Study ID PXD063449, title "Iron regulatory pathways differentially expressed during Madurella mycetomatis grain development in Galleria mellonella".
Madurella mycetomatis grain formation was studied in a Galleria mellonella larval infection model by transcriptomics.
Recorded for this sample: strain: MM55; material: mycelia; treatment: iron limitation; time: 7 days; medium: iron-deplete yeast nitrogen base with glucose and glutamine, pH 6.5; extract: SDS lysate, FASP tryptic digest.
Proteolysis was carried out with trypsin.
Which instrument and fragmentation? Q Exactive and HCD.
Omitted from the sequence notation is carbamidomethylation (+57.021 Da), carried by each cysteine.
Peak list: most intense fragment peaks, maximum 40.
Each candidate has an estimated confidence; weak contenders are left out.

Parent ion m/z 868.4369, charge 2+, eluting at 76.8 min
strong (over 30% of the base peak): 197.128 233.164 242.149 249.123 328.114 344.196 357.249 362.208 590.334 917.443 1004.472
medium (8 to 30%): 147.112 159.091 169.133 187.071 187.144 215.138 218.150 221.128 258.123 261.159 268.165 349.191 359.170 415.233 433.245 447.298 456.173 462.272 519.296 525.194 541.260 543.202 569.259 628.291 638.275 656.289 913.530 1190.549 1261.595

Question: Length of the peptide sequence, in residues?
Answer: Length: 16 residues.

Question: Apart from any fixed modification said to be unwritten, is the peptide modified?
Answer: Modifications to report: none.

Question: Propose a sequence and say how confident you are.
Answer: ITFIAWSPDDAGIMAK (99%)

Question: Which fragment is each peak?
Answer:
147.112 y1+
218.150 y2+
349.191 y3+
462.272 y4+
519.296 y5+
590.334 y6+
917.443 y9+
1004.472 y10+
1190.549 y11+
1261.595 y12+
215.138 b2+
362.208 b3+
197.128 b2-H2O+
344.196 b3-H2O+
187.144 a2+
187.071 internal DA
221.128 internal TF-CO
233.164 internal FI-CO
242.149 internal AGI
249.123 internal TF
258.123 internal AW
261.159 internal FI
328.114 internal PDD
433.245 internal TFIA
456.173 internal PDDAG
569.259 internal PDDAGI
159.091 immonium W

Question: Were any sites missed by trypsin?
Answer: Count: 0.

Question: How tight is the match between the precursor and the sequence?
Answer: With a calculated m/z of 868.4398, the error comes to -3.4 ppm.

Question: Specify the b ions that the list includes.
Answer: b2 and b3.